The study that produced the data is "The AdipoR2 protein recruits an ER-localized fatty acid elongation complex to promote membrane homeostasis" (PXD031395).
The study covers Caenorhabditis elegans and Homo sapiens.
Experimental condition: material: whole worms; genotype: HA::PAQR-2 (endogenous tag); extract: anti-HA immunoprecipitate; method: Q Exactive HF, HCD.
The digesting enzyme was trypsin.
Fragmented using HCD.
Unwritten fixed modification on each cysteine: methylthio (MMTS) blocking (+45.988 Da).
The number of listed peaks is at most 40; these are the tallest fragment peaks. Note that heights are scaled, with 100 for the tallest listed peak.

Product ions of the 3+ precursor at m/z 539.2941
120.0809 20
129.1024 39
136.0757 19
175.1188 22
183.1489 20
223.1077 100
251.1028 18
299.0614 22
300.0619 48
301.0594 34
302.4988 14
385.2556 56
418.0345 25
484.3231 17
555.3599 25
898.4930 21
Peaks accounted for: y1 (175.1188); y3 (385.2556); y4 (484.3231); y5 (555.3599); y8 (898.4930); b2 (251.1028); a2 (223.1077); Y immonium (136.0757)
Possible sequences:
#1 SYEPLKEDVAVPIR	90%
Modified residues: none
Formula: C73H118N18O23
Mass error: -0.8 ppm
Explained intensity: 56%
Bond coverage: 6 of 13
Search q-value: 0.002
From protein: Lipoamide acyltransferase component of branched-chain alpha-keto acid dehydrogenase complex, mitochondrial (dbt-1, Q23571)
Taxon: Caenorhabditis elegans
Precursor neutral mass: 1614.860 Da
Residues whose order the peaks leave open: S1-Y2, E3-K6, E7-V9, P12-I13